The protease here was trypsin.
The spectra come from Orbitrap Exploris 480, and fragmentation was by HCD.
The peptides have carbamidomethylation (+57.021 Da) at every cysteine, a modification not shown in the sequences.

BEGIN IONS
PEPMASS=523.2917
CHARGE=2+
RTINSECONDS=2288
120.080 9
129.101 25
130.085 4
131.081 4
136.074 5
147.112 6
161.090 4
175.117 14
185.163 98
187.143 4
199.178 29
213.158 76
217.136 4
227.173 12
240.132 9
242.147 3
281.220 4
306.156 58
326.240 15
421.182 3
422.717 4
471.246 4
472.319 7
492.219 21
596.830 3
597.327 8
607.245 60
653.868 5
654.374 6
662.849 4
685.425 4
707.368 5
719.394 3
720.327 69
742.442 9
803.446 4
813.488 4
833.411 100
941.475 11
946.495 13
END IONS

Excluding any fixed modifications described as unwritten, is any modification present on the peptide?
No, there is none to report.

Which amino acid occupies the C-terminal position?
Arginine, written R.

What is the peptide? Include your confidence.
  VLLIDADMR (prob. 0.99)

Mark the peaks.
175.117 y1 | 185.163 a2 | 199.178 internal LL-CO | 213.158 b2 | 227.173 internal LL | 306.156 y2 | 326.240 b3 | 421.182 y3 | 492.219 y4 | 607.245 y5 | 720.327 y6 | 833.411 y7 | 946.495 y8

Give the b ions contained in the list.
b2 and b3.

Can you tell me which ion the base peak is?
m/z 833.411 represents y7, namely the last 7 residues (LIDADMR), charge 1+.

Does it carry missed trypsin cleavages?
Zero.

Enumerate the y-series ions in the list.
y1, y2, y3, y4, y5, y6, y7 and y8.